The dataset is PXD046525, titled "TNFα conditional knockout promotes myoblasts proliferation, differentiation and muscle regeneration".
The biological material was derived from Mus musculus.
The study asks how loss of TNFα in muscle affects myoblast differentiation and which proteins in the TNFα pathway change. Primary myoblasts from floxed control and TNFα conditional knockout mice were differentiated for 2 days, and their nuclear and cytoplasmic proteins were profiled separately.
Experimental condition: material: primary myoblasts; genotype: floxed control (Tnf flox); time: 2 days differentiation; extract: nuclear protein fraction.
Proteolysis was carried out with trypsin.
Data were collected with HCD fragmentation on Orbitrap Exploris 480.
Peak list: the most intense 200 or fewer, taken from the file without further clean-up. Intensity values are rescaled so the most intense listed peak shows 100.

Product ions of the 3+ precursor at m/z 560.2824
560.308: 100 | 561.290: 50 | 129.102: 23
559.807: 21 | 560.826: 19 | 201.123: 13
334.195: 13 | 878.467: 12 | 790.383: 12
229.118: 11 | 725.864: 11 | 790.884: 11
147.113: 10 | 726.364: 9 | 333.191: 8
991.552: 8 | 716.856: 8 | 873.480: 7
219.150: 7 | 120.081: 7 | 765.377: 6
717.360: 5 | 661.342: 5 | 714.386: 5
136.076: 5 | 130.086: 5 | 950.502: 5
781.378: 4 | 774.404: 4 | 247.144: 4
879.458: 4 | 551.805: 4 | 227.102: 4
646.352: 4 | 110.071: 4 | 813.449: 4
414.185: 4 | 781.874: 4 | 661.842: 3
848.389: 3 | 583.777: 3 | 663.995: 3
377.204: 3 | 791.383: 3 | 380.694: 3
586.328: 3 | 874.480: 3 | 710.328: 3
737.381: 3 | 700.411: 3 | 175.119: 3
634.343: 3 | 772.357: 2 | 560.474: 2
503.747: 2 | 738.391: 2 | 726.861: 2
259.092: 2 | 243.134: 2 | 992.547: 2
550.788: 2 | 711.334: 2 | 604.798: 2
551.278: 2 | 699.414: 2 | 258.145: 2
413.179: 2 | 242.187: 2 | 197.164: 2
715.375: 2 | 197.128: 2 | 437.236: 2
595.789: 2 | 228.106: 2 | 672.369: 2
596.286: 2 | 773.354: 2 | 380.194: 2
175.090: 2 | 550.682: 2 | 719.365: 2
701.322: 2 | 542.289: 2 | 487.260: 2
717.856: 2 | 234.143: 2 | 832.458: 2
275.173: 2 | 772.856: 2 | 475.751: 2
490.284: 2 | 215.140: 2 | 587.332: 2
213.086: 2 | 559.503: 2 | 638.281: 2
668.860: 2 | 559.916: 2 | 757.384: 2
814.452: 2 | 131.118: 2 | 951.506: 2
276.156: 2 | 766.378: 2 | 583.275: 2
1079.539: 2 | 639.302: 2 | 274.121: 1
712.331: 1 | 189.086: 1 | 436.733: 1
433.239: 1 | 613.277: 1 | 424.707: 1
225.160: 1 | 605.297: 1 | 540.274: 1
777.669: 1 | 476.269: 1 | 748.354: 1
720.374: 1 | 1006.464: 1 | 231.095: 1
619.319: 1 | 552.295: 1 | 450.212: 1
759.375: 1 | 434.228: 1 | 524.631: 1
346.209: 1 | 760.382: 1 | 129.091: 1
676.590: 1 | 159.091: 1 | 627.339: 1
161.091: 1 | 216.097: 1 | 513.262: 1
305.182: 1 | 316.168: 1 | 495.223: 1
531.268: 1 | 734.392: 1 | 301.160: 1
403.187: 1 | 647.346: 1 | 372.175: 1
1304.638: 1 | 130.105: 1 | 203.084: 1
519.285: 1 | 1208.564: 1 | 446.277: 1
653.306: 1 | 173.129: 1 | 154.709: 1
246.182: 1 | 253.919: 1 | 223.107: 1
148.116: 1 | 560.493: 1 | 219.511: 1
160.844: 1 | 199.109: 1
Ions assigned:
110.071 H immonium
129.102 y1-H2O
130.086 y1-NH3
130.105 y1-H2O isotope
147.113 y1
148.116 y1 isotope
201.123 a2
229.118 b2
258.145 y2-H2O
276.156 y2
372.175 internal-EEL
377.204 y3
475.751 y8 2+
490.284 y4
495.223 internal-EEHV
531.268 y9-H2O 2+
540.274 y9 2+
595.789 y10-H2O 2+
596.286 y10-H2O 2+ isotope
604.798 y10 2+
605.297 y10 2+ isotope
627.339 y5
661.342 y11 2+
661.842 y11 2+ isotope
714.386 y6
716.856 y12-H2O 2+
717.360 y12-H2O 2+ isotope
717.856 y12-H2O 2+ 2nd isotope
725.864 y12 2+
726.364 y12 2+ isotope
726.861 y12 2+ 2nd isotope
781.378 y13-H2O 2+
781.874 y13-H2O 2+ isotope
790.383 y13 2+
790.884 y13 2+ isotope
791.383 y13 2+ 2nd isotope
813.449 y7
814.452 y7 isotope
848.389 b7-H2O
950.502 y8
951.506 y8 isotope
1079.539 y9
1304.638 y11-NH3
What it could be: {"VEELEEHVSHLTEK": "near certain, 99%"}
Modified residues: none; Formula: C72H115N19O27; Error: +2.6 ppm; Intensity explained: 29%; Backbone bonds with an ion: 13 of 13; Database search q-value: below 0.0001; Taxon: Mus musculus; Order not shown by the fragments: none
Another precursor seems to contribute: KLLMTVESAK (2+), giving b2 242.187, y3 305.182, y4 434.228, y6 634.343, y7 765.377, y8 878.467, y9 991.552